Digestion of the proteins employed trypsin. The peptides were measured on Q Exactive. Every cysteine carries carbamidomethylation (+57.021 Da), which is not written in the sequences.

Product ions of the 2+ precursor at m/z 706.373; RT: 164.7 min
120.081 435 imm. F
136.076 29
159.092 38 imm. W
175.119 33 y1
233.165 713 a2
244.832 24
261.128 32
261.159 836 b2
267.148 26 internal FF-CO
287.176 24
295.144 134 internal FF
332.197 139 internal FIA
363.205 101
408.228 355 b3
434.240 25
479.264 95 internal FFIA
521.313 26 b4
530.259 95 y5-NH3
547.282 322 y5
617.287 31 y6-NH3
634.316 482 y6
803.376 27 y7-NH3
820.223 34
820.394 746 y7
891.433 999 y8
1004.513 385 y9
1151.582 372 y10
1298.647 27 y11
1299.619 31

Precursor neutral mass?
That works out to 1410.731 Da: (m/z − 1.00728) × 2.

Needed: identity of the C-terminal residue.
It is arginine (R).

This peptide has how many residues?
12 residues in total.

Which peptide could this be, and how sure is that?
IFFIAWSPSTSR (99%)

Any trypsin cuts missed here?
None were missed.

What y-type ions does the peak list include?
y1, y5, y6, y7, y8, y9, y10 and y11.

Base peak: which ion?
The identity of the m/z 891.433 peak is y8: the last 8 residues (AWSPSTSR), charge 1+.